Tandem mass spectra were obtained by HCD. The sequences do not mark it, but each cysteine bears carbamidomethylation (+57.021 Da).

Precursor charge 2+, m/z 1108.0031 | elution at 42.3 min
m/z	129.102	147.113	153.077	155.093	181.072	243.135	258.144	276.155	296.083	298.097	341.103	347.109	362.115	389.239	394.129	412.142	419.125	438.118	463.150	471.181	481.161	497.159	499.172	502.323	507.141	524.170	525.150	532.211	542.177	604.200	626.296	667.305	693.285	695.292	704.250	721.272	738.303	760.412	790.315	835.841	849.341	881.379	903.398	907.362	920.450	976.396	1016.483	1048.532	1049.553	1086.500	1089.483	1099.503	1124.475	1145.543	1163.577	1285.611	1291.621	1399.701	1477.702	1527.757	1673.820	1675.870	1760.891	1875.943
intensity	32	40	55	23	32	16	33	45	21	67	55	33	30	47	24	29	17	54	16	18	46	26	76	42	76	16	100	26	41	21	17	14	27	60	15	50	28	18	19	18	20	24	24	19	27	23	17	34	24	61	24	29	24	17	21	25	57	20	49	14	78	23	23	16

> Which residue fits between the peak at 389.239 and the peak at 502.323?
That is a gap of 113.084, so it matches leucine or isoleucine (L/I) (residue mass 113.084).

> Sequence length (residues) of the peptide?
18 amino acid residues.

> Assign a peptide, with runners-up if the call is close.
{"[+43.0058]-HCNSPVWGADKCEELLEK": 0.99}

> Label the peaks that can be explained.
147.113 = y1; 276.155 = y2; 389.239 = y3; 502.323 = y4; 760.412 = y6; 1048.532 = y8; 1291.621 = y11; 1477.702 = y12; 1673.820 = y14; 181.072 = b1; 341.103 = b2; 542.177 = b4; 738.303 = b6; 129.102 = y1-H2O; 258.144 = y2-H2O; 1145.543 = y9-H2O; 438.118 = b3-NH3; 524.170 = b4-H2O; 525.150 = b4-NH3; 721.272 = b6-NH3; 153.077 = a1; 243.135 = internal EL; 362.115 = internal CNS; 419.125 = internal CEE; 532.211 = internal CEEL; 626.296 = internal PVWGAD

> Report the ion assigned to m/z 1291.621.
m/z 1291.621 corresponds to y11, i.e. the last 11 residues (GADKCEELLEK), charge 1+.